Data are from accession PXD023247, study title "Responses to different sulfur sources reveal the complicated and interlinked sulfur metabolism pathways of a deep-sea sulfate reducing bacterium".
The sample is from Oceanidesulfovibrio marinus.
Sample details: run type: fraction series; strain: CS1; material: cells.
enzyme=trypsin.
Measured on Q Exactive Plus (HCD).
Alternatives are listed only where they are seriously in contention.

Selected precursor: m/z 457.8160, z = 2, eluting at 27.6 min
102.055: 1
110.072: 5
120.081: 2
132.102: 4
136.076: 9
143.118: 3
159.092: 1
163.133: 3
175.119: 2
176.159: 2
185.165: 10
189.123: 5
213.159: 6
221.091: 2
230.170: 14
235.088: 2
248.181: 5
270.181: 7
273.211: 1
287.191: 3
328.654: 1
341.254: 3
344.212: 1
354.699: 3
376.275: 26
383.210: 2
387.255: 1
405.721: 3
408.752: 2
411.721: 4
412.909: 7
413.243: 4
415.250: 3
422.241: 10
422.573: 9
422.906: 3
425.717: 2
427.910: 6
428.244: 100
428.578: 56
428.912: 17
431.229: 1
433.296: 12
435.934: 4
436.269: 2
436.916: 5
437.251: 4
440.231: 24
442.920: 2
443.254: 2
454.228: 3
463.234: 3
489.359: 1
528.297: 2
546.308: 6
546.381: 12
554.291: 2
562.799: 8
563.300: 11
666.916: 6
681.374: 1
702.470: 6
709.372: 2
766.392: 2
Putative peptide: LVGVIGK[TMT6plex]
Certainty: strong, 95%
Modified residues: a TMT 6/10/11-plex tag on K7
Precursor error: +1.2 ppm
Matched intensity: 19%
Bonds covered: 5 of 6
Source protein: CBS domain-containing protein (DQK91_06750, A0A6P1ZIB9)
Position in protein: 134-140
Organism: Oceanidesulfovibrio marinus
Annotated peaks:
| m/z | ion |
|---|---|
| 185.165 | a2 |
| 213.159 | b2 |
| 230.170 | cleaved tag |
| 270.181 | b3 |
| 376.275 | y1 |
| 433.296 | y2 |
| 546.381 | y3 |
| 702.470 | y5 |